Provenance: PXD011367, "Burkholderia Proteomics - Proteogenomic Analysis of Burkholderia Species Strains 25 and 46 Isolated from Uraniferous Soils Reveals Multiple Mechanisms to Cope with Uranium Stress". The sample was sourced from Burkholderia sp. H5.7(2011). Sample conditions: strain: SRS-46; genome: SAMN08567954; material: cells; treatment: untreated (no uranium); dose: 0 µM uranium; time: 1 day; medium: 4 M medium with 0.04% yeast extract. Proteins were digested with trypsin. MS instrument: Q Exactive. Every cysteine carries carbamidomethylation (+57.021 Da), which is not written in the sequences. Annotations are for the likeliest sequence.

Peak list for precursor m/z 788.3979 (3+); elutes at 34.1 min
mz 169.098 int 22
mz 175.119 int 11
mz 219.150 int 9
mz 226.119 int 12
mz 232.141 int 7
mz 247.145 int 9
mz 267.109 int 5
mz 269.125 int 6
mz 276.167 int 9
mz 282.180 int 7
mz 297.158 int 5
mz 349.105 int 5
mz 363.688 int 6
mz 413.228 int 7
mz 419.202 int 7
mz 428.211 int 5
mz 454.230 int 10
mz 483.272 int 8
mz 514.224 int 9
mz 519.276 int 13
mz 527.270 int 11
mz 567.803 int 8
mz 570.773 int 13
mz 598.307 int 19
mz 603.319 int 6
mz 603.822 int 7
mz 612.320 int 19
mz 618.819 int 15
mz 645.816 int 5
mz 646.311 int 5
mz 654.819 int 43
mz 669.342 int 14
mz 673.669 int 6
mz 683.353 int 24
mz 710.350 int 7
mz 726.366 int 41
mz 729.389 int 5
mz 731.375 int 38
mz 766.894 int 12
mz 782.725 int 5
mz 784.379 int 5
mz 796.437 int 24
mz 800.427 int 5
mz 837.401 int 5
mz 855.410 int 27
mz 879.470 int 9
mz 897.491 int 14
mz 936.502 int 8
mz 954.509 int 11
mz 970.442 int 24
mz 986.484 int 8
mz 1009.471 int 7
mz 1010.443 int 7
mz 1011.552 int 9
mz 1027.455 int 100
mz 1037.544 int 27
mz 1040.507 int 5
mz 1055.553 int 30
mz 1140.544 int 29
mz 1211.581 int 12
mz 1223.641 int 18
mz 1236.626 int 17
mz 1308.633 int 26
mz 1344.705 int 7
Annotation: {"175.12": "y1 +R", "276.17": "y2 +T", "413.23": "y3 +H", "527.27": "y4 +N", "598.31": "y5 +A", "669.34": "y6 +A", "726.37": "y7 +G", "363.69": "y7^2", "855.41": "y8 +E", "428.21": "y8^2", "970.44": "y9 +D", "1027.46": "y10 +G", "1140.54": "y11 +L", "570.77": "y11^2", "1211.58": "y12 +A", "1308.63": "y13 +P", "654.82": "y13^2", "784.38": "y16^2 +TGT", "247.15": "b2 +FV", "483.27": "b4 +VH", "612.32": "b5 +E", "683.35": "b6 +A", "796.44": "b7 +L", "897.49": "b8 +T", "954.51": "b9 +G", "1055.55": "b10 +T", "1223.64": "b12 +PA", "837.40": "y8-H2O", "419.20": "y8-H2O^2", "645.82": "y13-H2O^2", "646.31": "y13-NH3^2", "879.47": "b8-H2O", "936.50": "b9-H2O", "1037.54": "b10-H2O", "519.28": "b10-H2O^2", "567.80": "b11-H2O^2", "603.32": "b12-H2O^2", "219.15": "a2", "782.73": "parent-NH3^3", "169.10": "internal PA", "267.11": "internal HE", "282.18": "internal PAL", "454.23": "internal PALGD", "603.82": "b12-H2O^2 iso1"}
Ranked matches: {"FVVHEALTGTPALGDEGAANHTR": "almost certain"}
PTMs: none | Formula: C102H159N31O34 | Monoisotopic mass: 2362.1666 Da | Error: +2.2 ppm | Explained intensity: 79% | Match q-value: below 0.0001 | From protein: N-succinylarginine dihydrolase (astB, A0AB73G461) | Observed mass: 2362.172 Da | Residues whose order the peaks leave open: F1-V2, V3-H4